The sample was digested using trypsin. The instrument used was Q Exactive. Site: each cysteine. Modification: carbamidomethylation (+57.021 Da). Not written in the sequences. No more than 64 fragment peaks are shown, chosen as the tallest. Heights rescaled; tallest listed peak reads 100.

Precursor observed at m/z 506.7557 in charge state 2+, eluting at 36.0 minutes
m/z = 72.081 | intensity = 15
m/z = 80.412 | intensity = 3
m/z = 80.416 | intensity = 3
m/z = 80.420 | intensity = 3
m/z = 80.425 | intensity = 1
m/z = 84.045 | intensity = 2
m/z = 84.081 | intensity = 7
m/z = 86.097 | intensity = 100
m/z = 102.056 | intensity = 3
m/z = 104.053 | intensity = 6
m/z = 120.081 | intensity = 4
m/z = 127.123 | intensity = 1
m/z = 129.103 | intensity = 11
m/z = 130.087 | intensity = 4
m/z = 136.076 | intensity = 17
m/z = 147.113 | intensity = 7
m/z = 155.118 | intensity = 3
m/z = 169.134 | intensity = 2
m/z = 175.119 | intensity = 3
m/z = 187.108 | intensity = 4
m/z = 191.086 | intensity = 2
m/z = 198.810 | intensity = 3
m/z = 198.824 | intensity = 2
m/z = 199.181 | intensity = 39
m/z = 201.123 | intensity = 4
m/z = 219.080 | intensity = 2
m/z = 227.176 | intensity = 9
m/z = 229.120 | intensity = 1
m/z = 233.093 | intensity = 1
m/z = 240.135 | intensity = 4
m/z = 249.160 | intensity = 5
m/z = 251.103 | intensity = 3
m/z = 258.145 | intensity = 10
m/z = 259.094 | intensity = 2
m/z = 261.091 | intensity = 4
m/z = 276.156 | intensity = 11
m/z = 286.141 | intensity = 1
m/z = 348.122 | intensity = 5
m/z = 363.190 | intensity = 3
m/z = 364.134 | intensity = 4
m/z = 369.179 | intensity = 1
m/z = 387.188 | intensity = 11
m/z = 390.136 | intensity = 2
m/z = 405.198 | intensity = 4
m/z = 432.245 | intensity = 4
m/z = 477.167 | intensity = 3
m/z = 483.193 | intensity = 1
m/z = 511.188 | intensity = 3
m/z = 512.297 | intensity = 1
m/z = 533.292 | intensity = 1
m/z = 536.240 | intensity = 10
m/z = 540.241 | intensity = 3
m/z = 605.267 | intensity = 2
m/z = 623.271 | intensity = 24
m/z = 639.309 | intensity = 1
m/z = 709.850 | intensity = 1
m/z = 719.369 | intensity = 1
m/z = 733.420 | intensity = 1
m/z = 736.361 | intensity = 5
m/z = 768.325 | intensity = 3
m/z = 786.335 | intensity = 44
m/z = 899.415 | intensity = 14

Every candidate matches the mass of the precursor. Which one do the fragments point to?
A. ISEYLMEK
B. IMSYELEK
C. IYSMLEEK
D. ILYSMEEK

D, peptide ILYSMEEK.

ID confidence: 99%
Peak identities: 86.097: immonium L/I | 786.335: y6 | 199.181: a2 | 623.271: y5 | 136.076: immonium Y | 899.415: y7 | 129.103: y1-H2O | 387.188: y3-H2O | 276.156: y2 | 536.240: y4 | 258.145: y2-H2O | 227.176: b2 | 147.113: y1 | 84.081: immonium K-NH3 | 104.053: immonium M | 348.122: int SME | 405.198: y3 | 130.087: y1-NH3 | 261.091: int ME | 768.325: y6-H2O | 251.103: int YS | 102.056: immonium E | 511.188: int YSME | 477.167: int SMEE | 219.080: int SM | 259.094: int EE | 390.136: int MEE | 84.045: immonium E-H2O | 191.086: int SM-CO | 233.093: int YS-H2O